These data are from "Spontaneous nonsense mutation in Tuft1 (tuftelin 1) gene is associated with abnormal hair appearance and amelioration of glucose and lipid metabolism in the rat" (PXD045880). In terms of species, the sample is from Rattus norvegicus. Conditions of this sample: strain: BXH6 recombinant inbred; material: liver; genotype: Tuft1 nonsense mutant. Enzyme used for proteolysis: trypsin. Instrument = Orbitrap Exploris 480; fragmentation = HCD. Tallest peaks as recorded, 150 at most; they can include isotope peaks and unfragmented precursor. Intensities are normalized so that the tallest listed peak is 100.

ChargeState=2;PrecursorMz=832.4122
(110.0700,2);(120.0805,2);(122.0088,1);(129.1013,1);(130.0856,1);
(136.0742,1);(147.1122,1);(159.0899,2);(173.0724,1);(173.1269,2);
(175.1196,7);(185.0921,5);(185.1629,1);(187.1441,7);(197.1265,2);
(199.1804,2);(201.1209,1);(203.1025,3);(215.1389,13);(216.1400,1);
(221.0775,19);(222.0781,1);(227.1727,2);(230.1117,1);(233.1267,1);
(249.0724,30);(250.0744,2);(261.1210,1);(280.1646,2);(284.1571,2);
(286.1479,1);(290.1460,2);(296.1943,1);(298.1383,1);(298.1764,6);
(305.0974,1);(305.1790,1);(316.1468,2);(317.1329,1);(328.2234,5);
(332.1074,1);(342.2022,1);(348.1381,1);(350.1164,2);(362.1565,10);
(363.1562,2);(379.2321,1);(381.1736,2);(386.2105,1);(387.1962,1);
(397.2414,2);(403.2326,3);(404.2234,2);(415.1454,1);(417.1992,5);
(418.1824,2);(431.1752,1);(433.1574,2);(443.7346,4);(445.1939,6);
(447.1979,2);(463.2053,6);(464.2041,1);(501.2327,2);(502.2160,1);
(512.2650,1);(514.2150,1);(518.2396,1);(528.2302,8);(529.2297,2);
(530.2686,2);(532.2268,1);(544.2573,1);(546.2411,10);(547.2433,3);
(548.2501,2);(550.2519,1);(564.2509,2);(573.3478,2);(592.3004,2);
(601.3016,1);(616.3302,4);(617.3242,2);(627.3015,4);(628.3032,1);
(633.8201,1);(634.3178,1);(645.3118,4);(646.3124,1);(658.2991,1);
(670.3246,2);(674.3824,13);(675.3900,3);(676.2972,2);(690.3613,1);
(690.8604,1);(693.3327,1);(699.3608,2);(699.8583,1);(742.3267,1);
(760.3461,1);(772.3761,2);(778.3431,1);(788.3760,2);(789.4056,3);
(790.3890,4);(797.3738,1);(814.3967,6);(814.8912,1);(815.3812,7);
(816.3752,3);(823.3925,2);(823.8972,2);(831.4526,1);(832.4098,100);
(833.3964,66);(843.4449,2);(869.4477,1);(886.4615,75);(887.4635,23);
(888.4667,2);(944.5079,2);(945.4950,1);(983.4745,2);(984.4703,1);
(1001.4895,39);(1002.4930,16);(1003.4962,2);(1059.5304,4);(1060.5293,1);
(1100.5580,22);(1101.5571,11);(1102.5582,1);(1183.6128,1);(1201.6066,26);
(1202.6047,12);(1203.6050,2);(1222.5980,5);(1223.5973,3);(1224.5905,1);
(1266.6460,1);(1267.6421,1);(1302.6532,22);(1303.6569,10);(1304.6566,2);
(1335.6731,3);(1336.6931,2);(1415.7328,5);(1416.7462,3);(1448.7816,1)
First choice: C[+45.9877]VLTTVDPDTGIIDR
How sure: 0.98
Theoretical neutral mass: 1662.7957 Da; Precursor mass error: +8.5 ppm; Share of listed intensity explained: 70%; Source protein: Mitochondrial amidoxime reducing component 2 (Mtarc2, O88994); Protein positions: 274-288; Precursor neutral mass: 1662.810 Da; Residues whose order the peaks leave open: C1-V2, T10-I12
Matched peaks: 122.0088: a1; 175.1196: y1; 185.0921: int. TT-H2O; 187.1441: int. LT-CO; 197.1265: int. LT-H2O; 203.1025: int. TT; 215.1389: int. LT; 216.1400: int. LT isotope; 221.0775: a2; 222.0781: a2 isotope; 249.0724: b2; 250.0744: b2 isotope; 290.1460: y2; 342.2022: int. IID; 362.1565: b3; 363.1562: b3 isotope; 403.2326: y3; 417.1992: int. TTVD; 443.7346: y8++; 445.1939: b4-H2O; 463.2053: b4; 464.2041: b4 isotope; 546.2411: b5-H2O; 547.2433: b5-H2O isotope; 548.2501: b5-H2O 2nd isotope; 564.2509: b5; 592.3004: y11-H2O++; 601.3016: y11++; 645.3118: b6-H2O; 646.3124: b6-H2O isotope; 674.3824: y6; 675.3900: y6 isotope; 699.3608: y13-H2O++; 699.8583: y13-H2O++ isotope; 772.3761: y7-NH3; 778.3431: b7; 789.4056: y7; 823.3925: parent-H2O++; 823.8972: parent-H2O++ isotope; 832.4098: parent++; 886.4615: y8; 887.4635: y8 isotope; 888.4667: y8 2nd isotope; 983.4745: y9-H2O; 984.4703: y9-H2O isotope; 1001.4895: y9; 1002.4930: y9 isotope; 1003.4962: y9 2nd isotope; 1100.5580: y10; 1101.5571: y10 isotope; 1102.5582: y10 2nd isotope; 1201.6066: y11; 1202.6047: y11 isotope; 1203.6050: y11 2nd isotope; 1302.6532: y12; 1303.6569: y12 isotope; 1304.6566: y12 2nd isotope; 1415.7328: y13; 1416.7462: y13 isotope